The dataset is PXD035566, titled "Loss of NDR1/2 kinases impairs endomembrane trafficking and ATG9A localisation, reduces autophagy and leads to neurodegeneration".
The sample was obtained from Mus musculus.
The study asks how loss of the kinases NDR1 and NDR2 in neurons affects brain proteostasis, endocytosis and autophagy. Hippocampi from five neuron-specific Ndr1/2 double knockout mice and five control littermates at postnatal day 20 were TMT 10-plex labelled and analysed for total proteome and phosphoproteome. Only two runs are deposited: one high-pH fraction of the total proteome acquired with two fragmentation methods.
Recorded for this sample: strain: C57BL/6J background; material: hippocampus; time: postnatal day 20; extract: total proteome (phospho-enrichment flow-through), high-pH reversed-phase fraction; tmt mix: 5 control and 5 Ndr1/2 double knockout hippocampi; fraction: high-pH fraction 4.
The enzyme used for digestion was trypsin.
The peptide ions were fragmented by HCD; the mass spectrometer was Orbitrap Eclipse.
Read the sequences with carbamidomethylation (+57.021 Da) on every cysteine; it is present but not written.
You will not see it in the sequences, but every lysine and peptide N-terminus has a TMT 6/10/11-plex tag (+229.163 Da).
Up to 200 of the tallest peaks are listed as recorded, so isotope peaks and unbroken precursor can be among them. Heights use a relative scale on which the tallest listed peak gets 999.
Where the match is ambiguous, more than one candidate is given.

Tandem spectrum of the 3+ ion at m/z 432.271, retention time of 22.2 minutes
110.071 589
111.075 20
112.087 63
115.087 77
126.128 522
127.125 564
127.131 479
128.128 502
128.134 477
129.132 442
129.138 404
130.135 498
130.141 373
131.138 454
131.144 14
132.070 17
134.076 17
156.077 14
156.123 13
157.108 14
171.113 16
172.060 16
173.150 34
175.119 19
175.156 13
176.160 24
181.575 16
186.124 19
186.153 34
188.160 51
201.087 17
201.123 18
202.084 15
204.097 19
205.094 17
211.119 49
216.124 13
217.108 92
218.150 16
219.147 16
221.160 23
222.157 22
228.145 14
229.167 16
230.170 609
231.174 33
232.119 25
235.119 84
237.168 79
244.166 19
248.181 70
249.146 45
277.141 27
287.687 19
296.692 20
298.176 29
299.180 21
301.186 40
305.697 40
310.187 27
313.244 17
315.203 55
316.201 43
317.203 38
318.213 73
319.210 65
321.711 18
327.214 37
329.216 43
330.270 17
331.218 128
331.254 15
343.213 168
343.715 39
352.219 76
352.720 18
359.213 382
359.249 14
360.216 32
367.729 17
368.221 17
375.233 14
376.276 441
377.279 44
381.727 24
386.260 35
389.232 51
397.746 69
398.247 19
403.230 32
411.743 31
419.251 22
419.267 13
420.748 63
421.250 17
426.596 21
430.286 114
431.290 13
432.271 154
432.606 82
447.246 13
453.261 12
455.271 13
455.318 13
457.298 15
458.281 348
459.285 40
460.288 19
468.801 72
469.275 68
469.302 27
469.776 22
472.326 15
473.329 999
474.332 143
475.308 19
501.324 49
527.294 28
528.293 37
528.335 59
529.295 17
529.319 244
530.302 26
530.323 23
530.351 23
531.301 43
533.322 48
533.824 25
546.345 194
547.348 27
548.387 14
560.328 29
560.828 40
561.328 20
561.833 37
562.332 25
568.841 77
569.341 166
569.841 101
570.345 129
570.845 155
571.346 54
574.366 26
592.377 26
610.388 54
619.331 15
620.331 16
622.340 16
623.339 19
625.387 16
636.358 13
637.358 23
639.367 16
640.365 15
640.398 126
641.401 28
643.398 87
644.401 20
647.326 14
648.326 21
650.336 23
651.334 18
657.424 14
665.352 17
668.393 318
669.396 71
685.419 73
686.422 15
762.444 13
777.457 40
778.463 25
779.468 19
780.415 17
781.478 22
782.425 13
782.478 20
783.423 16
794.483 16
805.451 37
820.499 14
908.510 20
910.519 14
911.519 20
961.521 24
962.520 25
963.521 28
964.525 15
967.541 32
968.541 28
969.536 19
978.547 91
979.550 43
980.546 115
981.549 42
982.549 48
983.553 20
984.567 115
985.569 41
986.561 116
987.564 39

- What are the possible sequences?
  EVARHPK
Conf.: firm

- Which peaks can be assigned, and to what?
  y(2)	473.329
whole tag	230.170
imm(H)	110.071
reporter ion	127.125
reporter ion	126.128
reporter ion	128.128
reporter ion	130.135
reporter ion	127.131
reporter ion	128.134
reporter ion	131.138
reporter ion	129.132
y(1)	376.276
reporter ion	129.138
b(1)	359.213
reporter ion	130.141
b(2)	458.281
b(4)-NH3	668.393
b(3)	529.319
b(4)++	343.213
precursor+++	432.271
y(2) 13C	474.332
a(1)	331.218
a(2)	430.286
internal HP	235.119
precursor+++ 13C	432.606
y(2)++	237.168
b(4)	685.419
y(6)++	468.801
b(4)-NH3 13C	669.396
imm(R-NH3)	112.087
y(3)	610.388
a(3)	501.324
y(1) 13C	377.279
b(2) 13C	459.285
y(3)++	305.697
b(4)++ 13C	343.715
b(5)-NH3	805.451
internal VAR	327.214
whole tag 13C	231.174
b(5)-NH3++	403.230
b(1) 13C	360.216
b(5)++	411.743
y(6)++ 13C	469.302
y(3)-H2O	592.377
b(3) 13C	530.323
precursor-NH3+++	426.596
imm(H) 13C	111.075
b(2) 13C2	460.288
internal VA	171.113
b(4) 13C	686.422
y(4)-NH3++	375.233
y(1)-NH3	359.249
reporter ion	131.144
y(5)-NH3	820.499
internal AR	228.145
a(4)	657.424
y(5)++	419.267
a(2) 13C	431.290
y(2)-H2O	455.318